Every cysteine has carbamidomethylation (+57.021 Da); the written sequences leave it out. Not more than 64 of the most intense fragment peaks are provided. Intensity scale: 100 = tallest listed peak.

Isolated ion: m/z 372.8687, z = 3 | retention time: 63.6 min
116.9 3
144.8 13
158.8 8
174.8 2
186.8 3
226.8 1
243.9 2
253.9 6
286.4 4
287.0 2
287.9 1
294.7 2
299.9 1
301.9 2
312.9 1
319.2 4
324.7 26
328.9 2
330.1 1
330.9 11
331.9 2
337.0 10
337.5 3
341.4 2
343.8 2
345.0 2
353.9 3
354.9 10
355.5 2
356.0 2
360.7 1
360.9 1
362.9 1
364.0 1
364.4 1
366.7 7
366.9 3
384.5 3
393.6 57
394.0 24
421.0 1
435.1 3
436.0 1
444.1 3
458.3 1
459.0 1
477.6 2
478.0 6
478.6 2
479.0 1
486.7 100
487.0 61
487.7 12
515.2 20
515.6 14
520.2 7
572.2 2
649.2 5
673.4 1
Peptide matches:
1) SGWLTHIFR (toss-up, 50%)
2) SGWITHIFR (toss-up, 50%)
Ion assignments under the best match: 116.9 -> a2; 144.8 -> b2; 158.8 -> Imm-W; 286.4 -> y4++; 324.7 -> y7+++; 330.9 -> b3; 337.0 -> y5++; 393.6 -> y6++; 435.1 -> y3; 444.1 -> b4; 486.7 -> y7++; 515.2 -> y8++

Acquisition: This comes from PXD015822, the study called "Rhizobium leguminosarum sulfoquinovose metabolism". Sampled organism(s): Rhizobium cf. leguminosarum. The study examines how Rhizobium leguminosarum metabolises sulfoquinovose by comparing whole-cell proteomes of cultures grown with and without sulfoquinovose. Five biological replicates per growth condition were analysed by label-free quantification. Experimental condition: material: whole cell lysate; treatment: sulfoquinovose. Peptides were generated by digestion with trypsin. The spectra come from LTQ Orbitrap Elite, and fragmentation was by CID. The fragment scans are low resolution (about ±0.5 m/z).